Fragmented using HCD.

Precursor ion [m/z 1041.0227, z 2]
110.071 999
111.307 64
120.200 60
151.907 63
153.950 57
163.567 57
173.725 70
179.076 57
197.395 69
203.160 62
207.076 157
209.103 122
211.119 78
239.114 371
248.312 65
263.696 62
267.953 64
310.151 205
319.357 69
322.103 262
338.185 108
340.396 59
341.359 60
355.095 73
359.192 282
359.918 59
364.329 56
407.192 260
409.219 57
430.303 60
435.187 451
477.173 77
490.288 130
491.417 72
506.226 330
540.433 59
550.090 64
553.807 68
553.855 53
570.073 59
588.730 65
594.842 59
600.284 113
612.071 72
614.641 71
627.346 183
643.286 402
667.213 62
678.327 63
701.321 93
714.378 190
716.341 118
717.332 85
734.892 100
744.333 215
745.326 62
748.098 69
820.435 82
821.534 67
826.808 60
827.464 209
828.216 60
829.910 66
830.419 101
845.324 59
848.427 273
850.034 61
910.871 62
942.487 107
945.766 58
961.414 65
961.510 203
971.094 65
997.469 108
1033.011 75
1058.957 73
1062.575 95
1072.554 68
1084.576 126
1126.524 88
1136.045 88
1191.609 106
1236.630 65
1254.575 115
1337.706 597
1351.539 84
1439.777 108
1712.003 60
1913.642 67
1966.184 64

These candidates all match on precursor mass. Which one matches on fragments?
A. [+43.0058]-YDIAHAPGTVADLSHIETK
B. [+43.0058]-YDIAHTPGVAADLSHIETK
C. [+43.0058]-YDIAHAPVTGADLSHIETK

The answer is [+43.0058]-YDIAHTPGVAADLSHIETK, option B. b and y ions that find a matching peak: 11 for A, 15 for B and 11 for C.

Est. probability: 99%
Annotation: immonium H 110.071, b1 207.076, internal AH 209.103, internal HT-CO 211.119, internal HT 239.114, internal AHT 310.151, b2 322.103, internal LSH 338.185, y3-H2O 359.192, a3 407.192, b3 435.187, y4 490.288, b4 506.226, y5 627.346, b5 643.286, y6 714.378, a6 716.341, b6 744.333, y7 827.464, y8 942.487, b9 997.469, y10 1084.576, b12 1254.575, y13 1337.706